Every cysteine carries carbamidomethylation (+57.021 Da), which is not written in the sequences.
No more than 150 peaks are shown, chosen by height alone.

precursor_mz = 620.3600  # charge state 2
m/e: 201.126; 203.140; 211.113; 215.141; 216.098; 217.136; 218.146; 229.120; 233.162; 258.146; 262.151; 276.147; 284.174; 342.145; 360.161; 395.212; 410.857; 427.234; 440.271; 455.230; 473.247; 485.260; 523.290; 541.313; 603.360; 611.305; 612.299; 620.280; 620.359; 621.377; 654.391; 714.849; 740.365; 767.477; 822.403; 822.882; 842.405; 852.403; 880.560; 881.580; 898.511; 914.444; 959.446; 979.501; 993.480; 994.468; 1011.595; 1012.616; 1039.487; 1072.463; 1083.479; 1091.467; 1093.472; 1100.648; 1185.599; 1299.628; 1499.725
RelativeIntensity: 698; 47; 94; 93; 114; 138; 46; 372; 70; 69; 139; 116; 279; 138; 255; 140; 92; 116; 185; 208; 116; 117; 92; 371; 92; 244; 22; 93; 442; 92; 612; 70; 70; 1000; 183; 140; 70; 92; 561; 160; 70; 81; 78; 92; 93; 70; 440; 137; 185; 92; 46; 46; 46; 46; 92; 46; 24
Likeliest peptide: EVMILITGVHK
Probability: 0.99
Mods: none
Theoretical neutral mass: 1238.7057 Da
Intensity explained: 57%
Backbone bonds with an ion: 7 of 10
Neutral mass: 1238.705 Da
Assignments:
mz,ion
767.477,y7
201.126,a2
654.391,y6
880.560,y8
1011.595,y9
229.120,b2
541.313,y5
284.174,y2
360.161,b3
455.230,b4-18
440.271,y4
262.151,y5-18^2
342.145,b3-18
473.247,b4
215.141,int(IT)
258.146,int(TGV)

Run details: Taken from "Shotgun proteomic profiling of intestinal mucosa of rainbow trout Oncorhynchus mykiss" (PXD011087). The sample is from Oncorhynchus mykiss. The sample: material: posterior intestinal mucosa; treatment: mock exposure (sterile tryptic soya broth); time: 3 days post exposure; extract: FASP tryptic digest. Proteins were cut into peptides with trypsin. The instrument used was TripleTOF 5600.